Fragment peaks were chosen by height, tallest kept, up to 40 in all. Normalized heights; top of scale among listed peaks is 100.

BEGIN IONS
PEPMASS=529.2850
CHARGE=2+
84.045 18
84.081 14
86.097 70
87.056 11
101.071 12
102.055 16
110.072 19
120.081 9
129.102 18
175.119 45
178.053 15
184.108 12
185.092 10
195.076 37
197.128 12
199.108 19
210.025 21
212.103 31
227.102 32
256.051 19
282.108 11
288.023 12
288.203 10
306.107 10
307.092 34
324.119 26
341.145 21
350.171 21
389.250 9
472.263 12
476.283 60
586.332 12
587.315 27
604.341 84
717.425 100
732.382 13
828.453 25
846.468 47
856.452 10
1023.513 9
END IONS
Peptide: NPEIQSTLR
How sure: near certain
Modified residues: none
Intensity explained: 74%
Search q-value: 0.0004
Precursor neutral mass: 1056.555 Da
Specificity: one end was not made by the enzyme
Stretches of unproven order: none
Peaks accounted for: Imm-E-H2O (84.045) | Imm-L/I (86.097) | a1 (87.056) | Imm-Q (101.071) | Imm-E (102.055) | y1 (175.119) | a2 (184.108) | b2-NH3 (195.076) | internal PE-CO (199.108) | b2 (212.103) | internal PE (227.102) | y2 (288.203) | b3-NH3 (324.119) | b3 (341.145) | y3 (389.250) | y8++ (472.263) | y4 (476.283) | y5-H2O (586.332) | y5-NH3 (587.315) | y5 (604.341) | y6 (717.425) | y7-H2O (828.453) | y7 (846.468)

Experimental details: Sample from Homo sapiens. Experimental condition: material: eccrine sweat; clinical group: healthy. The peptides result from digestion with trypsin. Instrument = Q Exactive Plus. Charge deconvolution was applied to those fragments whose charge was readable.